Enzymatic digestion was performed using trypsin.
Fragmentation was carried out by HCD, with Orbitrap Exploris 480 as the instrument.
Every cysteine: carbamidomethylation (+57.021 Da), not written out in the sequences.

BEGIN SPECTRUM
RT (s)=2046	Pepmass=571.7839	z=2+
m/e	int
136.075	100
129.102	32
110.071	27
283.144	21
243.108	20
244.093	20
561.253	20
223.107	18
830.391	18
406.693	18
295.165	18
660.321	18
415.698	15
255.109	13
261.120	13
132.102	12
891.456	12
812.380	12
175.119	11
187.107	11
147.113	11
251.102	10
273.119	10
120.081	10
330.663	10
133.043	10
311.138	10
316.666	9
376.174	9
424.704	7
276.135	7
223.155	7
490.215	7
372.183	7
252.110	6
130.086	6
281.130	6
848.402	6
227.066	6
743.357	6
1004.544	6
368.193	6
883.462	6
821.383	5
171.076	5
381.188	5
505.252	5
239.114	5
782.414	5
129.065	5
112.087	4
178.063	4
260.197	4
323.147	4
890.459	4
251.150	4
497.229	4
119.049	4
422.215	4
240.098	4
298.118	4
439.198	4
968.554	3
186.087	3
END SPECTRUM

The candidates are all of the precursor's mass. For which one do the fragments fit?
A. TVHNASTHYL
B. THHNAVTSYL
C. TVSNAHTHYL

The answer is B, THHNAVTSYL. Matched b and y ions by option: 4 for A, 12 for B and 4 for C.

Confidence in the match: 0.99
Ions assigned: y1 at 132.102; y2 at 295.165; b2 at 239.114; b3 at 376.174; b4 at 490.215; b5 at 561.253; b5++ at 281.130; b6 at 660.321; b6++ at 330.663; b7++ at 381.188; b8 at 848.402; b8++ at 424.704; b7-H2O at 743.357; b7-H2O++ at 372.183; b8-H2O at 830.391; b8-H2O++ at 415.698; b9-H2O++ at 497.229; NA internal at 186.087; SY-CO internal at 223.107; SY internal at 251.102; HN internal at 252.110; HNA internal at 323.147; HNAV internal at 422.215; immonium H at 110.071; immonium Y at 136.075